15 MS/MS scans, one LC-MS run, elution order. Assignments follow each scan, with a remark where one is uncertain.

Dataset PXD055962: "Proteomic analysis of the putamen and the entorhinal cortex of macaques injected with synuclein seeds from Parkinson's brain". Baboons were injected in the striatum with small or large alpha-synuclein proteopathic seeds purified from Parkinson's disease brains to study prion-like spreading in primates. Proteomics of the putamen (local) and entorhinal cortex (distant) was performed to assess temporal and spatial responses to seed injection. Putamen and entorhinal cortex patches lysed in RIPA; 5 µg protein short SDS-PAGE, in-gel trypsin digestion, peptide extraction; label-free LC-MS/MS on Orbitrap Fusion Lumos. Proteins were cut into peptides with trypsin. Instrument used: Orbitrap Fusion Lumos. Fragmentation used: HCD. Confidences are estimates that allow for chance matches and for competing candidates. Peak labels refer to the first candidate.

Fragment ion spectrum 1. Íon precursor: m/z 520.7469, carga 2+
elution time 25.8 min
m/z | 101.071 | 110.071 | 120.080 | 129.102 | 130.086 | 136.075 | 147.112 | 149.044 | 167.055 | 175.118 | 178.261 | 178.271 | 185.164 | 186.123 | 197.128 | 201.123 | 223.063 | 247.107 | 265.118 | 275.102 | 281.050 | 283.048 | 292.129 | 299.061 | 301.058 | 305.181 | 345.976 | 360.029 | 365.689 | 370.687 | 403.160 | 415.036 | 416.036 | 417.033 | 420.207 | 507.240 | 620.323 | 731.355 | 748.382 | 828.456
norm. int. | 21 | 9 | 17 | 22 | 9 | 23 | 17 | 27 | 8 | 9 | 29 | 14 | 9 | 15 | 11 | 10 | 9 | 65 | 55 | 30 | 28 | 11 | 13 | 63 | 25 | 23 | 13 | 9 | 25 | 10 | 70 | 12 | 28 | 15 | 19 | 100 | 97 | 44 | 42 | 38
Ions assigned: 147.112 y_1 +K, 305.181 y_3 +SA, 420.207 y_4 +D, 507.240 y_5 +S, 620.323 y_6 +L, 748.382 y_7 +Q, 129.102 y_1-18, 130.086 y_1-17, 201.123 y_2-17, 731.355 y_7-17, 365.689 y_7-18(2+), 275.102 b_2-18, 403.160 b_3-18, 265.118 a_2, 292.129 int YQ, 101.071 Q immonium, 136.075 Y immonium
Top candidate: EYQLSDSAK [99%]
Mods: none

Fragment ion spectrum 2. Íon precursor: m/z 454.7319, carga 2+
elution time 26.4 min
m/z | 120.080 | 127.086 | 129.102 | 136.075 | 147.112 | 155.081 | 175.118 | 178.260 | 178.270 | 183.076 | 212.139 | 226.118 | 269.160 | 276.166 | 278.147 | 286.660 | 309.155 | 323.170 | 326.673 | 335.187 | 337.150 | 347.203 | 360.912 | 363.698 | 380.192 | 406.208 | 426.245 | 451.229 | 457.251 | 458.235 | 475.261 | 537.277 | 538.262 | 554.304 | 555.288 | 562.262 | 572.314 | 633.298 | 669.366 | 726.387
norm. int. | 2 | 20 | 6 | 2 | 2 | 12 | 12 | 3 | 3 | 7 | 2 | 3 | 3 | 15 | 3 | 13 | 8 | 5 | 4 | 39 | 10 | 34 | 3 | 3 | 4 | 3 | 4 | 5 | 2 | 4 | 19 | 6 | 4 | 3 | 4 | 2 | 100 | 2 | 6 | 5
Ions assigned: 175.118 y_1 +R, 276.166 y_2 +T, 347.203 y_3 +A, 475.261 y_4 +Q, 572.314 y_5 +P, 286.660 y_5(2+), 669.366 y_6 +P, 335.187 y_6(2+), 726.387 y_7 +G, 363.698 y_7(2+), 183.076 b_2 +(pyro)-QA, 337.150 b_4 +GP, 562.262 b_6 +PQ, 633.298 b_7 +A, 457.251 y_4-18, 458.235 y_4-17, 554.304 y_5-18, 555.288 y_5-17, 278.147 y_5-17(2+), 326.673 y_6-17(2+), 155.081 a_2, 309.155 a_4, 226.118 int PQ, 323.170 int PPQ, 380.192 int GPPQ
Top candidate: (pyro)-QAGPPQATR [99%]
Mods: cyclisation to pyroglutamate on the N-terminus | Protein: Synapsin-1 (SYN1, A0A096NAC9) | Location: 557-565

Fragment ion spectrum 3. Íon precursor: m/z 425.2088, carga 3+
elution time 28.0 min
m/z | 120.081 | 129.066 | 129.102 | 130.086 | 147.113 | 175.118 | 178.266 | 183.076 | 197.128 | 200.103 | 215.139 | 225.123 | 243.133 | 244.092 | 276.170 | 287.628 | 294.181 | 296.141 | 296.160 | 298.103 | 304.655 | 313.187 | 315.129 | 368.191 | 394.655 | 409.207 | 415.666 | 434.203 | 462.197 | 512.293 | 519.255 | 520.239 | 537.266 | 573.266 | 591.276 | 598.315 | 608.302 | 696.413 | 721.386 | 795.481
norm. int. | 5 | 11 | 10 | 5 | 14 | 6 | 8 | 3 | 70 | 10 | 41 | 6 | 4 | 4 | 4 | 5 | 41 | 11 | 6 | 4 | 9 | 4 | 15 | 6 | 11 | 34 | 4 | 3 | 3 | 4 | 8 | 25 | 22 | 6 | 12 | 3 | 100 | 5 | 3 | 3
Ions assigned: 175.118 y_1 +R, 512.293 y_4 +HSI, 696.413 y_6 +AL, 795.481 y_7 +V
Top candidate: GC(cam)C(cam)TVALHSIR [90%]
Mods: carbamidomethylation on C2 and carbamidomethylation on C3 | Protein: RAD21 cohesin complex component like 1 (RAD21L1, A0A096NV48) | Location: 463-473
Probably mixed in: EIAQDFK, charge 2, m/z 425.72; its peaks: 147.113 y_1, 243.133 b_2, 294.181 y_2, 409.207 y_3, 537.266 y_4, 608.302 y_5, 721.386 y_6

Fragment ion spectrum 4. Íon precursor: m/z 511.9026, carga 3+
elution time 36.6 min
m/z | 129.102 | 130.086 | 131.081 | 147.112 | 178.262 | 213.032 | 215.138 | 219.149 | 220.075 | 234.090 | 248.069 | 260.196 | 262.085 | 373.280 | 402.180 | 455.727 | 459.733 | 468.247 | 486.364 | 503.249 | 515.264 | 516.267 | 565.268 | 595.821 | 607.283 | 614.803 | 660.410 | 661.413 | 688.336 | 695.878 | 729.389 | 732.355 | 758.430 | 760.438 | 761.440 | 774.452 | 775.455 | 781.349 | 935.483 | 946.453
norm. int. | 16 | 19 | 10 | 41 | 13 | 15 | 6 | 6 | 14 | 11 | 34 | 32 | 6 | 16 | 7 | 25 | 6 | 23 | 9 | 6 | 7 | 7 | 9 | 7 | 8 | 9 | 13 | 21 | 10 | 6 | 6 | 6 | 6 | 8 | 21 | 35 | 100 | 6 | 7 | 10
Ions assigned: 147.112 y_1 +K, 781.349 b_7, 129.102 y_1-18, 130.086 y_1-17
Top candidate: EHTTQSPWASDFK [60%]

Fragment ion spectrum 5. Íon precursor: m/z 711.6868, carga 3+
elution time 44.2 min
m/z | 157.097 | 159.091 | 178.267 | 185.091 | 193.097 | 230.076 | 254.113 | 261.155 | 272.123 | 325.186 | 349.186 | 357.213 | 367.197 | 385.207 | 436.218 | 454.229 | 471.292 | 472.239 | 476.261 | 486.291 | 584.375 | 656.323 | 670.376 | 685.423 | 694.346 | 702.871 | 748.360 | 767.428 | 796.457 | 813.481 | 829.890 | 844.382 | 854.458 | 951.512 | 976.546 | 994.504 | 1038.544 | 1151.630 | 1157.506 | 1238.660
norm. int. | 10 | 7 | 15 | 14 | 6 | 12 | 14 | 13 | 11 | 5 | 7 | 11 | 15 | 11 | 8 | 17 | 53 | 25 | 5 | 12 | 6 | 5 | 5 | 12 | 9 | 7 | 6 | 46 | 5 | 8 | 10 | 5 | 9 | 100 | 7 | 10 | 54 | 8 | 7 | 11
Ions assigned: 261.155 y_2 +NK, 471.292 y_4 +PL, 584.375 y_5 +I, 685.423 y_6 +T, 813.481 y_7 +Q, 976.546 y_8 +Y, 349.186 b_3 +GYK, 844.382 b_8, 1157.506 b_11 +PSE, 357.213 y_3-17, 796.457 y_7-17, 193.097 a_2, 325.186 int PLN
Top candidate: GYKPPDEGPSEYQTIPLNK [90%]
Mods: none | Protein: COP9 signalosome complex subunit 5 (COPS5, A0A096NCR0) | Location: 192-210
Probably mixed in: SPSLSPSPPSPLEK, charge 2, m/z 711.88; its peaks: 185.091 b_2, 272.123 b_3, 385.207 b_4, 472.239 b_5, 486.291 y_4, 656.323 b_7, 670.376 y_6, 767.428 y_7, 854.458 y_8, 951.512 y_9, 1038.544 y_10, 1151.630 y_11, 1238.660 y_12

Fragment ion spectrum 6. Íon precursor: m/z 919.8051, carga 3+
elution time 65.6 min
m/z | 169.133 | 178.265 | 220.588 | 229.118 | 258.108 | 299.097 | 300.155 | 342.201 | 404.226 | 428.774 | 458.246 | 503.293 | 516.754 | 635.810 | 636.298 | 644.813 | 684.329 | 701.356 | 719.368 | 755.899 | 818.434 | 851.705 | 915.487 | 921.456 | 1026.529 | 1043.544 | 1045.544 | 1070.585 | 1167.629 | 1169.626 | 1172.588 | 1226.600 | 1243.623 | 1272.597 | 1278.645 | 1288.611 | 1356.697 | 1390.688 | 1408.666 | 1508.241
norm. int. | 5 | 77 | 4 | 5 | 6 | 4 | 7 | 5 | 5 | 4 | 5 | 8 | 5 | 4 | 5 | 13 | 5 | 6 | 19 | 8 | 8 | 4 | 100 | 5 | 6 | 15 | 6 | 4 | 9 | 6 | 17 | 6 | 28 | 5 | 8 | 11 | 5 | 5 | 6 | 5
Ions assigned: 404.226 y_3 +QTR, 503.293 y_4 +V, 719.368 y_6 +SE, 818.434 y_7 +V, 915.487 y_8 +P, 458.246 y_8(2+), 1043.544 y_9 +Q, 1172.588 y_10 +E, 1243.623 y_11 +A, 1356.697 y_12 +I, 1288.611 b_11, 644.813 b_11(2+), 701.356 b_12(2+) +L, 1026.529 y_9-17, 1226.600 y_11-17, 635.810 b_11-18(2+), 636.298 b_11-17(2+), 229.118 int EV, 258.108 int EQ, 300.155 int AID, 342.201 int IDL
Top candidate: QKEVNENFAIDLIAEQPVSEVQTR [90%]
Mods: none | Protein: NADH:ubiquinone oxidoreductase subunit S6 (NDUFS6, A0A2I3M1U6) | Location: 60-83

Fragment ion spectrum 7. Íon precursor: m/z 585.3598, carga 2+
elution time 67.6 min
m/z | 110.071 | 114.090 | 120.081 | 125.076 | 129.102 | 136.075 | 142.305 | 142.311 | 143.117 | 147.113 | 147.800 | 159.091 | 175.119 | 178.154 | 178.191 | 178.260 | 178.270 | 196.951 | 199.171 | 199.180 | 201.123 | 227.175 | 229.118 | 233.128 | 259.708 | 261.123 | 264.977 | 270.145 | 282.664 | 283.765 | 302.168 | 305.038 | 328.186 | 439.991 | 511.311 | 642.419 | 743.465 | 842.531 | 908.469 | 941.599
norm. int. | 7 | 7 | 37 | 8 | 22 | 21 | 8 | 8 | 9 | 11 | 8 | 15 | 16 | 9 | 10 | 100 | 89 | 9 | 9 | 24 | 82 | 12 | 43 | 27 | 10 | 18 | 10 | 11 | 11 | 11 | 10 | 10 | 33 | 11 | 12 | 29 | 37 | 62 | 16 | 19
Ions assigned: 147.113 y_1 +K, 642.419 y_6, 743.465 y_7 +T, 842.531 y_8 +V, 941.599 y_9 +V, 229.118 b_2 +DL, 328.186 b_3 +V, 129.102 y_1-18, 201.123 a_2, 270.145 int TPA
Top candidate: DLVVTPATILK [99%]
Mods: none | Protein: Branched-chain-amino-acid aminotransferase (BCAT1, A0A2I3LTP3) | Location: 105-115

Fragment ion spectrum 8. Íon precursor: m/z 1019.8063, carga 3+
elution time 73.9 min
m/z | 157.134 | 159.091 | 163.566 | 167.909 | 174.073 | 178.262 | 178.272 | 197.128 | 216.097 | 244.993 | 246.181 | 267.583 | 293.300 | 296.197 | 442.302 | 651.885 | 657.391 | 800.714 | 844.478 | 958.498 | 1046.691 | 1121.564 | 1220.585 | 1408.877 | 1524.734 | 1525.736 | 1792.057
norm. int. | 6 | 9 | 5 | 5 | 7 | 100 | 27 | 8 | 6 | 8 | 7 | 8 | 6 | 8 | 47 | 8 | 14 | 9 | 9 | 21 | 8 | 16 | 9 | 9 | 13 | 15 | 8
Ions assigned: 246.181 y_2 +VK, 442.302 y_4 +PV, 657.391 y_6 +SQ, 958.498 y_8 +DW, 1121.564 y_9 +Y, 1524.734 y_13, 157.134 a_2, 296.197 int PVV, 159.091 W immonium, 1525.736 y_13 iso1
Top candidate: ALSDGSGSSGIDWSNVTSSQYDWSQPVVK [60%]

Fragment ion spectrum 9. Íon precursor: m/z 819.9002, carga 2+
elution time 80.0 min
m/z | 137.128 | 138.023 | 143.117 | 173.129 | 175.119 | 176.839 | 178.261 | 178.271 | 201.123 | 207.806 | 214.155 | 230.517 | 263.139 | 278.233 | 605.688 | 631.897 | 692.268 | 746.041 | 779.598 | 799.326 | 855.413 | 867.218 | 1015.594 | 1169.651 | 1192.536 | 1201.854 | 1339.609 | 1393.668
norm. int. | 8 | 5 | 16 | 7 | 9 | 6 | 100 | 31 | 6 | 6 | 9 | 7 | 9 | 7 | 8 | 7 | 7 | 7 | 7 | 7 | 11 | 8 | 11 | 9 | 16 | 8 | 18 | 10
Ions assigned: 263.139 y_2 +PF, 855.413 y_6, 1192.536 y_9 +SSY, 1339.609 y_10 +F, 201.123 b_2 +IS, 173.129 a_2
Top candidate: ISVFSSYWSYRPF [90%]
Mods: none | Protein: Protein rogdi homolog (ROGDI, A0A096NLH2) | Location: 511-523

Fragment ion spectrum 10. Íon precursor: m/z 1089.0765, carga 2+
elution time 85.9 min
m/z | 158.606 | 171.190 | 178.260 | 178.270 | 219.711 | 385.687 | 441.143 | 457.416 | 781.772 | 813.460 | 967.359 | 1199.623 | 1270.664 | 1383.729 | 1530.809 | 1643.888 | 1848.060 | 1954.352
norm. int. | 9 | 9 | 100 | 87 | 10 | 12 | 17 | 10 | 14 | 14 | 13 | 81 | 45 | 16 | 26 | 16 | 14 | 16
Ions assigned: 1199.623 y_11, 1270.664 y_12 +A, 1383.729 y_13 +L, 1530.809 y_14 +F, 1643.888 y_15 +L
Top candidate: YEQLLFLAPLSTTEEPLGR [90%]
Mods: none | Protein: Arf-GAP with GTPase, ANK repeat and PH domain-containing protein 2 (AGAP2, A0A096NYF0) | Location: 1038-1056

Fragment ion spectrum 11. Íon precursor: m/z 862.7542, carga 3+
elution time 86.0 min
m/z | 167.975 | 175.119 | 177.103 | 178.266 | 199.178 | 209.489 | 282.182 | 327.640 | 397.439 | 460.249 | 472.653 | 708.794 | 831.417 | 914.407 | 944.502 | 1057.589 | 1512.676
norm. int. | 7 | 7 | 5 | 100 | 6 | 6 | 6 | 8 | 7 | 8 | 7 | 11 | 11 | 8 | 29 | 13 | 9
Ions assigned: 175.119 y_1 +R, 460.249 y_4 +DAV, 831.417 y_7 +ELE, 944.502 y_8 +L, 1057.589 y_9 +I, 708.794 b_13(2+), 282.182 int PAL
Top candidate: RDTM(ox)ADGPWDSPALILELEDAVR [90%]
Mods: oxidation on M4 | Protein: Neuronal pentraxin receptor (NPTXR, A0A096NK41) | Location: 176-198

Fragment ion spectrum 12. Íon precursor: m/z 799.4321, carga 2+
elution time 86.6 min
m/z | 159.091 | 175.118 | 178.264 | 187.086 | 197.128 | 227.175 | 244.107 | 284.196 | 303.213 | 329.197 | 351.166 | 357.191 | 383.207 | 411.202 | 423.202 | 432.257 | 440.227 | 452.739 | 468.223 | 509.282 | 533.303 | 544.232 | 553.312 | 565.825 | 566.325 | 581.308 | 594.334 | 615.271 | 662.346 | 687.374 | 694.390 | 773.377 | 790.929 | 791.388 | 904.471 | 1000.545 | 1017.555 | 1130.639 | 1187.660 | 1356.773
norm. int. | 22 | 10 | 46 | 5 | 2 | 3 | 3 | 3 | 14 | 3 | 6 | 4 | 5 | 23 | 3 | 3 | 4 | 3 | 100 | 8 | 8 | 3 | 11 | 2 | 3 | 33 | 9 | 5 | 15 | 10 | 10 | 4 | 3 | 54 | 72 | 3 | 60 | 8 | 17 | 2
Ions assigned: 175.118 y_1 +R, 303.213 y_2 +K, 432.257 y_3 +E, 533.303 y_4 +T, 662.346 y_5 +E, 791.388 y_6 +E, 904.471 y_7 +I, 452.739 y_7(2+), 1017.555 y_8 +L, 509.282 y_8(2+), 1130.639 y_9 +L, 565.825 y_9(2+), 1187.660 y_10 +G, 594.334 y_10(2+), 687.374 y_11(2+) +W, 411.202 b_3 +(pyro)-QLW, 468.223 b_4 +G, 581.308 b_5 +L, 694.390 b_6 +L, 773.377 y_6-18, 197.128 a_2, 383.207 a_3, 440.227 a_4, 553.312 a_5, 227.175 int LL, 244.107 int WG, 284.196 int GLL, 357.191 int LWG, 159.091 W immonium, 566.325 y_9(2+) iso1
Top candidate: (pyro)-QLWGLLIEETEKR [99%]
Mods: cyclisation to pyroglutamate on the N-terminus | Protein: Spectrin beta chain (SPTBN1, A0A2I3M122) | Location: 1574-1586

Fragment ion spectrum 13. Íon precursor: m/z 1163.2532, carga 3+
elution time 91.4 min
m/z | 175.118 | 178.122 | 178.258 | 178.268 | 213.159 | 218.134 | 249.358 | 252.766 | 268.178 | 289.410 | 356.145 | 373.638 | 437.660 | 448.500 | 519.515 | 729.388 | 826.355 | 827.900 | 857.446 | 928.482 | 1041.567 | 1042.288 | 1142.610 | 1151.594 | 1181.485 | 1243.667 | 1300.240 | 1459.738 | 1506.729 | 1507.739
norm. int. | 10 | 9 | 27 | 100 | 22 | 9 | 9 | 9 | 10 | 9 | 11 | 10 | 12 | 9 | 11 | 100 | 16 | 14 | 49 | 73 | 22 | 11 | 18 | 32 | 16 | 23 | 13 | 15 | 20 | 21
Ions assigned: 175.118 y_1 +R, 729.388 y_6, 857.446 y_7 +Q, 928.482 y_8 +A, 1041.567 y_9 +L, 1142.610 y_10 +T, 1243.667 y_11 +T, 1459.738 y_13 +SE, 213.159 b_2 +VL, 1151.594 b_10, 1506.729 b_13 +PEE, 356.145 int PEE, 1507.739 b_13 iso1
Top candidate: VLLPIQDQEDPEEFYVLSETTLAQPQSLER [90%]
Mods: none | Protein: UBX domain-containing protein 6 (UBXN6, A0A0A0MWB0) | Location: 226-255

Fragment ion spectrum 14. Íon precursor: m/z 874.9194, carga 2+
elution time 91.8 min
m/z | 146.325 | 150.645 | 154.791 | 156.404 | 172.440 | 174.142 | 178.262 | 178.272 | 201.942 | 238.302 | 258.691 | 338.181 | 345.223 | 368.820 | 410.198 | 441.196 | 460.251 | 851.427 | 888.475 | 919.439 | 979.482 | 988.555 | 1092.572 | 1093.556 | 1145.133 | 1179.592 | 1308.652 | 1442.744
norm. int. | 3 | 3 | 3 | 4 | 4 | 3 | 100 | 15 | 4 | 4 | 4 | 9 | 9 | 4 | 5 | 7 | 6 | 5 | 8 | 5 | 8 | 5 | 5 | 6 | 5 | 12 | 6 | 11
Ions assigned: 338.181 y_2 +YR, 851.427 y_7, 979.482 y_8 +Q, 1092.572 y_9 +I, 1179.592 y_10 +S, 1308.652 y_11 +E, 441.196 b_4
Top candidate: (pyro)-QSELESIQEVLGDYR [90%]
Mods: cyclisation to pyroglutamate on the N-terminus | Protein: Microtubule actin crosslinking factor 1 (MACF1, A0A096N0N1) | Location: 1299-1313

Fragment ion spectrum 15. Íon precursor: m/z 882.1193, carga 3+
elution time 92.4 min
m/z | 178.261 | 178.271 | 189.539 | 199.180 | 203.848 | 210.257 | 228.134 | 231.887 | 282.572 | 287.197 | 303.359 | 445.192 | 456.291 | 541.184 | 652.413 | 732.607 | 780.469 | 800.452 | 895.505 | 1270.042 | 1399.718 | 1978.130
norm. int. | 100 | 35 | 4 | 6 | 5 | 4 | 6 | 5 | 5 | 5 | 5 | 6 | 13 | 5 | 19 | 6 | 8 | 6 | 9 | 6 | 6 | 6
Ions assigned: 456.291 y_4, 652.413 y_6 +PV, 780.469 y_8 +GA, 895.505 y_9 +D, 1399.718 y_13, 445.192 b_4
Top candidate: SEVEIPATVTAFVFEEDGAPVPALR [90%]
Mods: none | Protein: Adducin 2 (ADD2, A0A096N0H9) | Location: 396-420